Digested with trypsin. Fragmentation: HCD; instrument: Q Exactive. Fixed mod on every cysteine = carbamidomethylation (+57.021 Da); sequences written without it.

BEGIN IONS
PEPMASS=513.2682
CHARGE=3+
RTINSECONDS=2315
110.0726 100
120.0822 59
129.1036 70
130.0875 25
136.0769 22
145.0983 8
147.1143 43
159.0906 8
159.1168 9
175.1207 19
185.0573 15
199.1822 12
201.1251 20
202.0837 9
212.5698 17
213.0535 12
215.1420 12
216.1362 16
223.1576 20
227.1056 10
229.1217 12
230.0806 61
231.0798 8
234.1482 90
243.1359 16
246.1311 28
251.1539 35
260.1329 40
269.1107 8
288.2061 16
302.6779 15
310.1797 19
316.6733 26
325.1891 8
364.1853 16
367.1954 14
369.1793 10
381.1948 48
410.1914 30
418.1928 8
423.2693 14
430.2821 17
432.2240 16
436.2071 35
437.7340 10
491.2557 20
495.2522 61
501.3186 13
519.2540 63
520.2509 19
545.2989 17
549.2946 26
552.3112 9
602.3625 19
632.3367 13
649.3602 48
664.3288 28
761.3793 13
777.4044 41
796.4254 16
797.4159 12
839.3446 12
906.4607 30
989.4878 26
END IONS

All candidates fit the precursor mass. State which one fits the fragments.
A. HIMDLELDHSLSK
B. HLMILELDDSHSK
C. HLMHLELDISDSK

Answer: C
The b and y ion matches total 3 for A, 3 for B and 15 for C.

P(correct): 99%
Ions assigned: 147.1143: y1; 234.1482: y2; 436.2071: y4; 549.2946: y5; 664.3288: y6; 777.4044: y7; 906.4607: y8; 251.1539: b2; 519.2540: b4; 260.1329: b4^2+; 632.3367: b5; 316.6733: b5^2+; 761.3793: b6; 381.1948: b6^2+; 437.7340: b7^2+; 989.4878: b8; 495.2522: b8^2+; 129.1036: y1-H2O; 130.0875: y1-NH3; 216.1362: y2-H2O; 418.1928: y4-H2O; 364.1853: b3-H2O; 223.1576: a2; 491.2557: a4; 201.1251: int(IS); 215.1420: int(LE-CO); 229.1217: int(LD); 243.1359: int(LE); 269.1107: int(MH); 110.0726: immonium H